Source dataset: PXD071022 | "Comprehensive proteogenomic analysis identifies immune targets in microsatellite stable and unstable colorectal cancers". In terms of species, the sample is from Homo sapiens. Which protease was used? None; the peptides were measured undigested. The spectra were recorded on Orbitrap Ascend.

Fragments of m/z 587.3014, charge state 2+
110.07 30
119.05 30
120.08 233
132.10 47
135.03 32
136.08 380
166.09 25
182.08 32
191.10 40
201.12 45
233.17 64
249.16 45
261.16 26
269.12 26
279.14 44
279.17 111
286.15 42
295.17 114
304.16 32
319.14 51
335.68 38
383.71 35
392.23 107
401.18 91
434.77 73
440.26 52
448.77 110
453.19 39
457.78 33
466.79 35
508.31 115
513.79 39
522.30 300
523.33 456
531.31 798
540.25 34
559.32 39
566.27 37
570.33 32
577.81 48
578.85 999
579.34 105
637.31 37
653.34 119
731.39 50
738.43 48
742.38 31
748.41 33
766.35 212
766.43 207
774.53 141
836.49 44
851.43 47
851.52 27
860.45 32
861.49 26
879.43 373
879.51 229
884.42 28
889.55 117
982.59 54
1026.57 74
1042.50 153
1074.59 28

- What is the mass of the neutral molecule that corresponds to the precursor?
  Neutral mass: 1172.588 Da; formula: (m/z − 1.00728) × 2.

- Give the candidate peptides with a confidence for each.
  {"WHELAELYI": "99%"}

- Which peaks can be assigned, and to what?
  136.08	imm(Y)
879.43	b7
766.35	b6
1042.50	b8
295.17	y2
132.10	y1
453.19	b3
566.27	b4
637.31	b5
110.07	imm(H)